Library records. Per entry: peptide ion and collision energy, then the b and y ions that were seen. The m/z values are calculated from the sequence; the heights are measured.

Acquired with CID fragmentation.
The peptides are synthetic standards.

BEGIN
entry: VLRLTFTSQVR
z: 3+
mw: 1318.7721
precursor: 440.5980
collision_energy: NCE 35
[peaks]
175.119  28 [y1]
185.134  75 [b3(2+)]
201.627  23 [y3(2+)]
213.160  56 [b2]
241.676  10 [b4(2+)]
245.143  164 [y4(2+)]
274.187  256 [y2]
292.200  125 [b5(2+)]
295.666  480 [y5(2+)]
365.734  374 [b6(2+)]
369.201  276 [y6(2+)]
369.261  276 [b3]
402.246  510 [y3]
416.258  640 [b7(2+)]
459.774  114 [b8(2+)]
476.267  7 [y8(2+)]
482.345  56 [b4]
489.278  999 [y4]
523.803  218 [b9(2+)]
554.317  469 [y9(2+)]
573.338  73 [b10(2+)]
583.393  215 [b5]
590.326  598 [y5]
610.859  115 [y10(2+)]
730.461  359 [b6]
737.394  103 [y6]
831.509  77 [b7]
838.442  1 [y7]
918.541  9 [b8]
END

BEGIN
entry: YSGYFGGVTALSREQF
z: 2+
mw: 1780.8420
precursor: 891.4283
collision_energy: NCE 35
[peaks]
251.103  3 [b2]
294.145  22 [y2]
308.124  41 [b3]
423.187  24 [y3]
471.187  47 [b4]
476.248  2 [y8(2+)]
554.293  8 [y10(2+)]
579.289  236 [y4]
618.256  98 [b5]
656.338  21 [y12(2+)]
666.321  719 [y5]
675.277  53 [b6]
680.338  22 [b13(2+)]
732.299  35 [b7]
744.859  76 [b14(2+)]
766.381  38 [y14(2+)]
779.405  451 [y6]
808.889  917 [b15(2+)]
831.367  200 [b8]
850.442  338 [y7]
932.415  66 [b9]
951.489  999 [y8]
1003.452  121 [b10]
1050.558  131 [y9]
1107.579  231 [y10]
1116.536  199 [b11]
1164.601  724 [y11]
1203.568  66 [b12]
1311.669  424 [y12]
1359.669  188 [b13]
1474.733  11 [y13]
1488.712  195 [b14]
1531.754  29 [y14]
1616.770  2 [b15]
1618.786  3 [y15]
END

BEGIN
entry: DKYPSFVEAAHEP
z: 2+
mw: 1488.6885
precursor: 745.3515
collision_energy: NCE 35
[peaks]
244.129  44 [b2]
245.113  10 [y2]
327.148  3 [y6(2+)]
382.172  14 [y3]
407.193  183 [b3]
450.217  4 [y8(2+)]
453.209  10 [y4]
504.245  5 [b4]
519.251  2 [b9(2+)]
524.246  26 [y5]
542.259  20 [y10(2+)]
591.277  13 [b5]
623.299  160 [b11(2+)]
623.791  160 [y11(2+)]
653.289  37 [y6]
687.820  999 [b12(2+)]
687.838  999 [y12(2+)]
738.346  17 [b6]
752.357  14 [y7]
837.414  46 [b7]
899.426  21 [y8]
966.457  32 [b8]
986.458  28 [y9]
1037.494  19 [b9]
1083.510  450 [y10]
1108.531  30 [b10]
1245.590  42 [b11]
1246.574  105 [y11]
1374.632  10 [b12]
1374.669  10 [y12]
END

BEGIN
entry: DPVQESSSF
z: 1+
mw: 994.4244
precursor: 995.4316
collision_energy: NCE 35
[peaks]
312.155  37 [b3]
340.150  10 [y3]
427.182  13 [y4]
440.214  202 [b4]
556.225  35 [y5]
569.257  640 [b5]
656.289  610 [b6]
684.284  374 [y6]
743.321  554 [b7]
783.352  97 [y7]
830.353  999 [b8]
880.405  109 [y8]
END

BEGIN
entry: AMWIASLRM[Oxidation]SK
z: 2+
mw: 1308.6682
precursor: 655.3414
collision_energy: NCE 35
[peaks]
203.085  87 [b2]
234.145  44 [y2]
369.202  5 [y6(2+)]
381.180  252 [y3]
389.164  625 [b3]
404.721  35 [y7(2+)]
461.263  151 [y8(2+)]
465.255  26 [b8(2+)]
502.248  214 [b4]
537.281  231 [y4]
554.303  924 [y9(2+)]
582.289  200 [b10(2+)]
619.823  383 [y10(2+)]
650.365  46 [y5]
660.317  82 [b6]
737.397  639 [y6]
773.401  68 [b7]
808.435  999 [y7]
921.519  519 [y8]
929.503  159 [b8]
1076.538  95 [b9]
1107.598  123 [y9]
1163.570  220 [b10]
END

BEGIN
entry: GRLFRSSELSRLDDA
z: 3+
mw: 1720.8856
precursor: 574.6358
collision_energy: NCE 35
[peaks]
164.111  2 [b3(2+)]
205.082  32 [y2]
214.130  74 [b2]
295.151  12 [y5(2+)]
315.695  162 [b5(2+)]
320.109  18 [y3]
327.214  45 [b3]
359.211  92 [b6(2+)]
395.209  49 [y7(2+)]
402.727  132 [b7(2+)]
433.193  40 [y4]
467.249  644 [b8(2+)]
474.282  549 [b4]
503.246  194 [y9(2+)]
523.791  211 [b9(2+)]
567.307  56 [b10(2+)]
589.294  77 [y5]
624.813  125 [y11(2+)]
630.383  18 [b5]
645.357  68 [b11(2+)]
676.326  341 [y6]
698.347  346 [y12(2+)]
717.415  44 [b6]
754.889  999 [y13(2+)]
759.413  129 [b13(2+)]
789.410  462 [y7]
804.448  29 [b7]
816.926  83 [b14(2+)]
918.453  112 [y8]
933.490  15 [b8]
1005.485  44 [y9]
1046.574  1 [b9]
1092.517  63 [y10]
1133.606  1 [b10]
END

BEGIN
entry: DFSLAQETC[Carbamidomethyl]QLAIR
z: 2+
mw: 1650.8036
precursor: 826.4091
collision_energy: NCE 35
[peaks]
263.103  29 [b2]
288.203  384 [y2]
350.135  126 [b3]
359.240  680 [y3]
431.234  5 [y7(2+)]
463.219  97 [b4]
472.324  379 [y4]
534.256  373 [b5]
559.785  49 [y9(2+)]
595.303  47 [y10(2+)]
600.383  274 [y5]
651.845  169 [y11(2+)]
662.314  290 [b6]
695.361  314 [y12(2+)]
760.413  577 [y6]
768.896  12 [y13(2+)]
791.357  452 [b7]
861.461  882 [y7]
892.405  225 [b8]
990.504  951 [y8]
1052.435  101 [b9]
1118.562  999 [y9]
1180.494  241 [b10]
1189.599  701 [y10]
1293.578  683 [b11]
1302.683  74 [y11]
1364.615  510 [b12]
1389.715  15 [y12]
1477.699  968 [b13]
END

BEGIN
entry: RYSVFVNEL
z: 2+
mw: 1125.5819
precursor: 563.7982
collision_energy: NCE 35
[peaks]
261.145  49 [y2]
320.172  20 [b2]
327.174  2 [b5(2+)]
375.187  236 [y3]
376.708  60 [b6(2+)]
407.204  31 [b3]
433.730  58 [b7(2+)]
474.256  107 [y4]
498.251  999 [b8(2+)]
506.272  264 [b4]
621.324  152 [y5]
653.341  296 [b5]
720.393  16 [y6]
752.409  679 [b6]
807.425  9 [y7]
866.452  214 [b7]
970.488  1 [y8]
995.495  173 [b8]
END

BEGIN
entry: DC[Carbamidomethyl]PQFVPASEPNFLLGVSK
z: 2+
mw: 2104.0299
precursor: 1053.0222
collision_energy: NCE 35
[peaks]
333.213  1 [y3]
373.118  15 [b3]
390.235  15 [y4]
501.176  10 [b4]
503.319  9 [y5]
552.308  4 [y10(2+)]
616.403  8 [y6]
631.343  16 [y12(2+)]
648.245  69 [b5]
679.869  2 [y13(2+)]
729.404  34 [y14(2+)]
747.313  372 [b6]
763.471  4 [y7]
802.938  1 [y15(2+)]
844.366  6 [b7]
866.967  2 [y16(2+)]
877.514  1 [y8]
915.493  265 [y17(2+)]
974.567  67 [y9]
995.509  10 [y18(2+)]
1002.435  14 [b9]
1103.609  25 [y10]
1131.478  34 [b10]
1190.642  24 [y11]
1261.679  11 [y12]
1342.573  4 [b12]
1358.731  999 [y13]
1457.800  116 [y14]
1489.642  5 [b13]
1602.726  11 [b14]
1604.868  28 [y15]
1715.810  18 [b15]
1732.927  2 [y16]
1772.831  2 [b16]
1829.980  3 [y17]
1871.900  15 [b17]
1958.932  2 [b18]
END

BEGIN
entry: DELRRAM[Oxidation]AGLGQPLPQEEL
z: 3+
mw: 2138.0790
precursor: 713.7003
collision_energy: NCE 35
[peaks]
245.077  5 [b2]
261.145  11 [y2]
358.161  4 [b3]
371.204  7 [b6(2+)]
390.187  5 [y3]
444.721  7 [b7(2+)]
480.240  11 [b8(2+)]
514.262  14 [b4]
518.246  7 [y4]
565.293  57 [b10(2+)]
593.803  31 [b11(2+)]
615.298  317 [y5]
657.833  450 [b12(2+)]
670.363  282 [b5]
706.359  19 [b13(2+)]
728.383  12 [y6]
741.400  13 [b6]
762.901  999 [b14(2+)]
811.428  26 [b15(2+)]
813.419  70 [y15(2+)]
825.435  153 [y7]
875.457  121 [b16(2+)]
888.436  9 [b7]
891.470  24 [y16(2+)]
939.978  212 [b17(2+)]
948.012  36 [y17(2+)]
953.494  10 [y8]
959.473  5 [b8]
1004.499  166 [b18(2+)]
1010.515  18 [y9]
1012.533  7 [y18(2+)]
1016.494  4 [b9]
1123.599  4 [y10]
1129.578  1 [b10]
1180.621  4 [y11]
1251.658  3 [y12]
1314.658  1 [b12]
END

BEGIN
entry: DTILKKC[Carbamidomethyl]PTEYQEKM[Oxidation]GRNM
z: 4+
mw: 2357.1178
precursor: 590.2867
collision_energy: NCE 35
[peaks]
217.082  108 [b2]
233.818  4 [b6(3+)]
239.116  9 [y4(2+)]
251.456  11 [y6(3+)]
264.101  16 [y2]
286.176  10 [b5(2+)]
287.162  7 [b7(3+)]
294.470  21 [y7(3+)]
312.633  307 [y5(2+)]
319.513  5 [b8(3+)]
330.166  102 [b3]
337.157  10 [y8(3+)]
350.224  8 [b6(2+)]
353.195  14 [b9(3+)]
376.681  116 [y6(2+)]
391.511  14 [y9(3+)]
396.209  10 [b10(3+)]
420.202  21 [y3]
430.239  104 [b7(2+)]
434.525  7 [y10(3+)]
441.202  39 [y7(2+)]
443.250  80 [b4]
450.564  18 [b11(3+)]
468.208  22 [y11(3+)]
477.224  269 [y4]
478.765  58 [b8(2+)]
493.250  49 [b12(3+)]
505.231  47 [y8(2+)]
529.289  94 [b9(2+)]
553.902  334 [y13(3+)]
593.810  23 [b10(2+)]
624.259  422 [y5]
646.982  66 [b16(3+)]
651.284  232 [y10(2+)]
699.440  232 [b6]
701.808  111 [y11(2+)]
737.030  175 [b18(3+)]
739.371  140 [b12(2+)]
748.371  74 [y18(3+)]
750.334  999 [y12(2+)]
752.354  120 [y6]
803.893  269 [b13(2+)]
830.350  283 [y13(2+)]
859.471  116 [b7]
867.940  275 [b14(2+)]
881.397  51 [y7]
894.397  326 [y14(2+)]
941.458  7 [b15(2+)]
956.523  5 [b8]
958.445  27 [y15(2+)]
1009.455  10 [y8]
1057.571  2 [b9]
1071.529  2 [y17(2+)]
1105.041  1 [b18(2+)]
1172.519  13 [y9]
1186.614  5 [b10]
1301.561  2 [y10]
1349.677  2 [b11]
1402.609  1 [y11]
1477.736  1 [b12]
1499.662  1 [y12]
1606.778  1 [b13]
END